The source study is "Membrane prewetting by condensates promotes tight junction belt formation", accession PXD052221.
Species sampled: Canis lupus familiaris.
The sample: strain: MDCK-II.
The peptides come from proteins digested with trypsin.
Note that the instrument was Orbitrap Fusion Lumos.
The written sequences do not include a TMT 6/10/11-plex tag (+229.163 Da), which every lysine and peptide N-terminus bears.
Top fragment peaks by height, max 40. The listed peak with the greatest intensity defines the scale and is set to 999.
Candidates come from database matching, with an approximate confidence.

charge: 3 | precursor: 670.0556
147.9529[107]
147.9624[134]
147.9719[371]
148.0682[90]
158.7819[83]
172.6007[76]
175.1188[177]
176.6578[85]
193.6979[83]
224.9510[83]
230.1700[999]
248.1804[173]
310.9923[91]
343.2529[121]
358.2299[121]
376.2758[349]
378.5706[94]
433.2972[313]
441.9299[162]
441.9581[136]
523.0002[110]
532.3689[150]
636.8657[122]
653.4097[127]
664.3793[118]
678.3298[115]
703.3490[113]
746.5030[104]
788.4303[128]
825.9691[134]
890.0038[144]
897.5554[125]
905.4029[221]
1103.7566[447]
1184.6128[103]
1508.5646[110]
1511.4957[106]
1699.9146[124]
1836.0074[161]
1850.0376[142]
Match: QESESDKLTVGK - 0.99
Chemical formula: C78[13C]12H153N18[15N]3O29
Theoretical neutral mass: 2007.1457 Da
Precursor error: -0.3 ppm
Intensity explained: 49%
Bond coverage: 7 of 11
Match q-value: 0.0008
Organism: Canis lupus
Order not shown by the fragments: E2-E4, S5-D6, L8-T9
Fragment matches:
230.17	tag ion
358.23	b1
376.28	y1
433.30	y2
532.37	y3
653.41	y8(2+)
664.38	prec-NH3(3+)
703.35	b4
746.50	y5
788.43	b10(2+)
825.97	y11(2+)
905.40	b6
1103.76	y6